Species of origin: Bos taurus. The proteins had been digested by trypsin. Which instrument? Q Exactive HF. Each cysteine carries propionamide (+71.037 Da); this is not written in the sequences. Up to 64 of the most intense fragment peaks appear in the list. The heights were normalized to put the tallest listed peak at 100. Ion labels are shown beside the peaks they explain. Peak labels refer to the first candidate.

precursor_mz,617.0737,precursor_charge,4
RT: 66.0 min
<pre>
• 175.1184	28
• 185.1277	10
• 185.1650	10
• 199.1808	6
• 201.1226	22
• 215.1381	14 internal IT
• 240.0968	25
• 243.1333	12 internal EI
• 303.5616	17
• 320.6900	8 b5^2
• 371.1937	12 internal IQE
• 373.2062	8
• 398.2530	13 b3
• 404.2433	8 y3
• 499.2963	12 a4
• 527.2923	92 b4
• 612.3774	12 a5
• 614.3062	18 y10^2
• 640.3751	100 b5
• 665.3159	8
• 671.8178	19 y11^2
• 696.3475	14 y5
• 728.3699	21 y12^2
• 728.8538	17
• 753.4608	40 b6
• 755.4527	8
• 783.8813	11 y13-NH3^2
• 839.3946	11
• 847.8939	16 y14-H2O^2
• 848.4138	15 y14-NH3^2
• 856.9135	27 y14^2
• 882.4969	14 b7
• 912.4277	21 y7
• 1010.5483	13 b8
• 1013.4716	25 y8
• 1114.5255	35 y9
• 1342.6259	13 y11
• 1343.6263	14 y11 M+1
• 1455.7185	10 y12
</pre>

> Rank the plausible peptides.
RIQEIIEQLDITTSEYEKEK
Conf.: 0.99

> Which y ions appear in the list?
y3, y5, y7, y8, y9, y10, y11, y12 and y14.